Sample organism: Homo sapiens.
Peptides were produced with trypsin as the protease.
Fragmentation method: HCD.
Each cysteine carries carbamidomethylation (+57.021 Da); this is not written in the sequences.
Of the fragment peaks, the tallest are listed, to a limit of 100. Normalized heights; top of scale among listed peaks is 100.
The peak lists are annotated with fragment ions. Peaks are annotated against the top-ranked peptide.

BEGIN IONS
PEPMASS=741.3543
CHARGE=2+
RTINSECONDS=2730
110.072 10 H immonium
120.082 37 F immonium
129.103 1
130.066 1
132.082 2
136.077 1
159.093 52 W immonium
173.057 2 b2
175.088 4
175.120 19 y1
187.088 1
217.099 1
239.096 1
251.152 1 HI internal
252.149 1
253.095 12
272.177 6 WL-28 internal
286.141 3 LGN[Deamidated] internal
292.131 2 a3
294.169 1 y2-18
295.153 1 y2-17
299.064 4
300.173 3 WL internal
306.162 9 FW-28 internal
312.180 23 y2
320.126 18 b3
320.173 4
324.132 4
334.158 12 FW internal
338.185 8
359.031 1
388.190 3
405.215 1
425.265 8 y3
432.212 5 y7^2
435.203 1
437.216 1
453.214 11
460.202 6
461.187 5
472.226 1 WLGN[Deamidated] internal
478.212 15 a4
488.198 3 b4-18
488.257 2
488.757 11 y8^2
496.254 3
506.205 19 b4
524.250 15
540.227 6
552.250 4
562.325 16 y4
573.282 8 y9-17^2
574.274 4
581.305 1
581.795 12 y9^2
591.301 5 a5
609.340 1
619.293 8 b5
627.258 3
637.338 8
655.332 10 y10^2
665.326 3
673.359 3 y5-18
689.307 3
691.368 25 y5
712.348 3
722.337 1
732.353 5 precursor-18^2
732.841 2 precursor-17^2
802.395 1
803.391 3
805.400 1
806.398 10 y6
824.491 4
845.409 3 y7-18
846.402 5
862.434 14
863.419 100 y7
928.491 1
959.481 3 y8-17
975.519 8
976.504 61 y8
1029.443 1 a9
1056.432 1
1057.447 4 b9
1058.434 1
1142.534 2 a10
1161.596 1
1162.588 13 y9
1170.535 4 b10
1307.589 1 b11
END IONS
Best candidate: GDFWLGN[Deamidated]EHIHR [0.99]
Modified residues: deamidation on N7 | Formula: C67H92N20O19 | Monoisotopic mass: 1480.6848 Da | Error: +6.3 ppm | Protein match: Angiopoietin-related protein 7 (ANGPTL7, O43827) | Protein's organism: Homo sapiens | Order not shown by the fragments: G1-D2